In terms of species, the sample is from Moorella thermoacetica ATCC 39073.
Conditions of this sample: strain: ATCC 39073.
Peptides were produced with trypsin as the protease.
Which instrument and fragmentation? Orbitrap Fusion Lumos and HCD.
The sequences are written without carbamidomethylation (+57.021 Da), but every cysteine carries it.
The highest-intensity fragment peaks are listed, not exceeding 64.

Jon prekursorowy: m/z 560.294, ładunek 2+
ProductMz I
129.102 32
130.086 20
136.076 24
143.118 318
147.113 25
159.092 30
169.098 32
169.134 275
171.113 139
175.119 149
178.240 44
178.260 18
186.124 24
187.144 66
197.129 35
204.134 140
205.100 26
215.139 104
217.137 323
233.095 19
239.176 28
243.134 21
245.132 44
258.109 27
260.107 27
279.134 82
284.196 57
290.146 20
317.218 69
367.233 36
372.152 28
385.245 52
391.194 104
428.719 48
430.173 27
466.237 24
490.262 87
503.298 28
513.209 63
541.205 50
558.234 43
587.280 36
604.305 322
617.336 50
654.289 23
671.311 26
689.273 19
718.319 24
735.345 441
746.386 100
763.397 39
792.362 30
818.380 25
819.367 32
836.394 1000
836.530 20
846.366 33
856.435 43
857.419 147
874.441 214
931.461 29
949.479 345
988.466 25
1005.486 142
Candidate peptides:
* GIITMNVTDR, 99%
Calculated monoisotopic mass: 1118.5754 Da | Backbone bonds with an ion: 8 of 9 | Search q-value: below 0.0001 | Order not fixed by the main ion series: G1-I2
Fragment ions:
836.394 → y7
735.345 → y6
949.479 → y8
604.305 → y5
143.118 → a2
175.119 → y1
171.113 → b2
215.139 → internal IT
391.194 → y3
490.262 → y4
187.144 → internal IT-CO
284.196 → b3
385.245 → b4
587.280 → y5-NH3
367.233 → b4-H2O
197.129 → internal IT-H2O
819.367 → y7-NH3
931.461 → y8-H2O
205.100 → internal TM-CO
818.380 → y7-H2O
718.319 → y6-NH3
466.237 → y8-H2O^2
290.146 → y2
233.095 → internal TM
Probably co-isolated: IMQENWIGK (2+, m/z 559.79): y1 147.113, y2 204.134, b2 245.132, y3 317.218, y4 503.298, y6 746.386, y7 874.441, y8 1005.486